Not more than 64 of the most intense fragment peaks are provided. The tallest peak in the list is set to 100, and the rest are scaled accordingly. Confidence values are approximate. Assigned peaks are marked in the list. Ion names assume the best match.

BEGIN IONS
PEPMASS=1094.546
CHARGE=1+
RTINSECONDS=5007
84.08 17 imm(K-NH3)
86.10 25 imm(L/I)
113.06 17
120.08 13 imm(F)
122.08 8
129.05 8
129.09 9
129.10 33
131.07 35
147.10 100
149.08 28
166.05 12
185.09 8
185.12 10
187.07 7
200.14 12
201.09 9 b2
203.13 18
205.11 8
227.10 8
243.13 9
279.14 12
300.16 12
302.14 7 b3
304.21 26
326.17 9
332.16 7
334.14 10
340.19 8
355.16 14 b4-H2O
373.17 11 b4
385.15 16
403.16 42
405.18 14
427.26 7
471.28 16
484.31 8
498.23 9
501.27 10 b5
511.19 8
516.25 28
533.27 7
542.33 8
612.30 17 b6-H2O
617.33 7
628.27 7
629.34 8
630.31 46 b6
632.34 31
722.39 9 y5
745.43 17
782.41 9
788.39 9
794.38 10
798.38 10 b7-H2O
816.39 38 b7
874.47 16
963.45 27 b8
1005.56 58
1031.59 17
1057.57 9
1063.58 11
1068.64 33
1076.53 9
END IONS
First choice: AETAKEWFL
Confidence: strong
Explained intensity: 23%
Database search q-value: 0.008
Protein match: Glucose-6-phosphate isomerase (GPI, P06744)
Organism: Homo sapiens
Residues the ladder does not order: A1-E2

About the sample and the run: Taxon: Homo sapiens. The sample: strain: HMy2.C1R transfected with HLA-B*40:02; material: B lymphoblastoid cells; extract: HLA class I-bound peptides (W6/32 immunoaffinity, acid elution). Enzyme: none (no digestion step). These are HCD spectra acquired on Q Exactive.